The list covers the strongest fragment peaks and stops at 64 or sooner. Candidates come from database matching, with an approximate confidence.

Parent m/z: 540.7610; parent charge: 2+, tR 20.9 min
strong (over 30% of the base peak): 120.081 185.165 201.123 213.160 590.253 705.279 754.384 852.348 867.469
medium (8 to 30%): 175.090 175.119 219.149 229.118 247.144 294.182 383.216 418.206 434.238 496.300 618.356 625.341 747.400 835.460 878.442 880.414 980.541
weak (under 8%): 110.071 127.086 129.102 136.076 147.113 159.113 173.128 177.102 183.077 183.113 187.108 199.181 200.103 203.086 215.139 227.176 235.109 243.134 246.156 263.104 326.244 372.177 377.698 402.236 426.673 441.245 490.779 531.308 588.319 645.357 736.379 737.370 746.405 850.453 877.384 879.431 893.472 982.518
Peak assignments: 175.119 = y1 +R | 246.156 = y2 +A | 618.356 = y6 | 747.400 = y7 +E | 878.442 = y8 +M | 203.086 = b2 +AM | 175.090 = a2
Match: AMMESALTAR
P(correct): 0.90
Precursor mass error: -2.7 ppm | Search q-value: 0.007 | Observed mass: 1079.507 Da | Stretches of unproven order: A1-M2, S5-T8
Likely co-fragmented peptide: VIIEELHAR, 2+, precursor 540.31. Ions: 213.160 = b2 | 326.244 = b3 | 383.216 = y3 | 496.300 = y4 | 625.341 = y5 | 754.384 = y6 | 867.469 = y7

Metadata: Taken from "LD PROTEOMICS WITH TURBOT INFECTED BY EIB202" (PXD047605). The material is from Scophthalmus maximus. Conditions of this sample: material: liver lipid droplets; time: 48 hours post-injection; treatment: PBS injection (control). The digest was prepared with trypsin. Spectra were acquired by HCD fragmentation; the instrument was Q Exactive HF.